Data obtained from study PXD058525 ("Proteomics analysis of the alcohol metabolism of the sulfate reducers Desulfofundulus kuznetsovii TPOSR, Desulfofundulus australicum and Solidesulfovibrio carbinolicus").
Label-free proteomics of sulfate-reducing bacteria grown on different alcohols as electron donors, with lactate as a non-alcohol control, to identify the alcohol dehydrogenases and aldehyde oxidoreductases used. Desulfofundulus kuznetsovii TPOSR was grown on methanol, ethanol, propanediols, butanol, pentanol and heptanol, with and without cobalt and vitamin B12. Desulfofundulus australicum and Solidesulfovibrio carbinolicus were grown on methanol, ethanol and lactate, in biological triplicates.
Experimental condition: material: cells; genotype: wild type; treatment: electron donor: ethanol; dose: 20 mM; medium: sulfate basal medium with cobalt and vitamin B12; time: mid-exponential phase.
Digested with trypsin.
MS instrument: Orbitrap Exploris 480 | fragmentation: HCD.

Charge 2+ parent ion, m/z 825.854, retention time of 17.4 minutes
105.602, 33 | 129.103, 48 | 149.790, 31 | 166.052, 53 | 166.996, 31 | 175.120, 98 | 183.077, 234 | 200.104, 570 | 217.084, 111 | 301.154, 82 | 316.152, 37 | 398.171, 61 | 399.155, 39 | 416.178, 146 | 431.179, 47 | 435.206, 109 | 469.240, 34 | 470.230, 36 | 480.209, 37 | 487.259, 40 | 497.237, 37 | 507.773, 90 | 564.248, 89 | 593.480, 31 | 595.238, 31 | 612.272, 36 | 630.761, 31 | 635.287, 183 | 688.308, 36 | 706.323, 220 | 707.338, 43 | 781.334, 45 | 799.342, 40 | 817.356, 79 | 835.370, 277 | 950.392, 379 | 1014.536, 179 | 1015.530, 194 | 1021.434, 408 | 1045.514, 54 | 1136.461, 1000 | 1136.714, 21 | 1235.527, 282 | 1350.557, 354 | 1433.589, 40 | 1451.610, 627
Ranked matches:
#1 AQTDVDADEAAEMER (confident, 99%)
Molecular formula: C64H103N19O30S
Theoretical neutral mass: 1649.6839 Da
Matched intensity: 84%
Cleavages seen: 12 of 14
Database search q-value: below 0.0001
Protein: Signal recognition particle protein (ffh, A0A4P6HYX9)
Residues: 306-320
Observed mass: 1649.693 Da
Peak assignments: {"175.120": "y1", "183.077": "b2-NH3", "200.104": "b2", "217.084": "int. TD", "301.154": "b3", "316.152": "int. TDV", "398.171": "b4-H2O", "399.155": "b4-NH3", "416.178": "b4", "431.179": "int. TDVD", "435.206": "y3", "497.237": "b5-H2O", "564.248": "y4", "612.272": "b6-H2O", "635.287": "y5", "688.308": "y6-H2O", "706.323": "y6", "781.334": "y14-H2O++", "817.356": "y7-H2O", "835.370": "y7", "950.392": "y8", "1021.434": "y9", "1136.461": "y10", "1235.527": "y11", "1350.557": "y12", "1433.589": "y13-H2O", "1451.610": "y13"}